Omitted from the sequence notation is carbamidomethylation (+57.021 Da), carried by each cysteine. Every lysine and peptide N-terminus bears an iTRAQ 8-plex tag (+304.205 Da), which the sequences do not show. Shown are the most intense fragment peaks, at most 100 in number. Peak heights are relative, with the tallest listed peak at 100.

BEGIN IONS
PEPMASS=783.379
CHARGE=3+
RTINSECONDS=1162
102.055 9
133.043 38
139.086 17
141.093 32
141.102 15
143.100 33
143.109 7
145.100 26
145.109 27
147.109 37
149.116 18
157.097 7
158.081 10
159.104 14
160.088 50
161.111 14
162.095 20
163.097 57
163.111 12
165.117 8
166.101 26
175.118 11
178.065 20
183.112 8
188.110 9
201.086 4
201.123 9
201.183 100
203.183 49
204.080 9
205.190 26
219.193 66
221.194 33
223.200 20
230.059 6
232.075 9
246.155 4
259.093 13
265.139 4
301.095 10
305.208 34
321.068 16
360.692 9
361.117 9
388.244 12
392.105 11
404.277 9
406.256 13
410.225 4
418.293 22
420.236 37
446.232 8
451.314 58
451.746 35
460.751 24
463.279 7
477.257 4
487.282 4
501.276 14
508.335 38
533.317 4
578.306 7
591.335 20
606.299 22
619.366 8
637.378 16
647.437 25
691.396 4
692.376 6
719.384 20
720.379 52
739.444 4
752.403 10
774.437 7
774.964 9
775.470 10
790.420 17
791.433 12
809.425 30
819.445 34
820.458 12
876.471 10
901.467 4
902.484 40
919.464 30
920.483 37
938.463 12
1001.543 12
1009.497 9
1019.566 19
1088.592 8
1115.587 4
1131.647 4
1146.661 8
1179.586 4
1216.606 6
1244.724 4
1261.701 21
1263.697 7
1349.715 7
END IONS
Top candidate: TGQEVTVCCAEGDEGK, 0.99
Modifications: only the fixed ones; Elemental formula: C81[13C]14H158N26[15N]2O36S2; Theoretical neutral mass: 2347.1245 Da; Explained intensity: 29%; Backbone bonds with an ion: 15 of 15; Protein's organism: Microcystis aeruginosa; Measured neutral mass: 2347.115 Da
Peak annotations:
  102.055 E immonium
  133.043 C(cam) immonium
  246.155 y2-NH3(2+)
  305.208 tag ion
  361.117 int CAE
  392.105 int CCA
  406.256 b1
  451.314 y1
  463.279 b2
  508.335 y2
  591.335 b3
  619.366 y3-H2O
  637.378 y3
  720.379 b4
  752.403 y4
  809.425 y5
  819.445 b5
  902.484 b6-H2O
  920.483 b6
  938.463 y6
  1001.543 b7-H2O
  1009.497 y7
  1019.566 b7
  1179.586 b8

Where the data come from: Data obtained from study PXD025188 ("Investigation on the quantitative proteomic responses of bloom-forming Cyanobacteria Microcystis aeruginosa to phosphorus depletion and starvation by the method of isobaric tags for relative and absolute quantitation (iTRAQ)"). Taxon: Microcystis aeruginosa. Recorded for this sample: strain: FACHB-905; material: cells; medium: BG-11 with varied phosphorus; time: 7 days; mixed conditions: phosphorus 5.4 mg/L (2 replicates), 0.054 mg/L (3 replicates), 0 mg/L (3 replicates); fraction: SCX fraction 6. Cleavage enzyme: trypsin. Spectra were acquired by HCD fragmentation; the instrument was Q Exactive HF.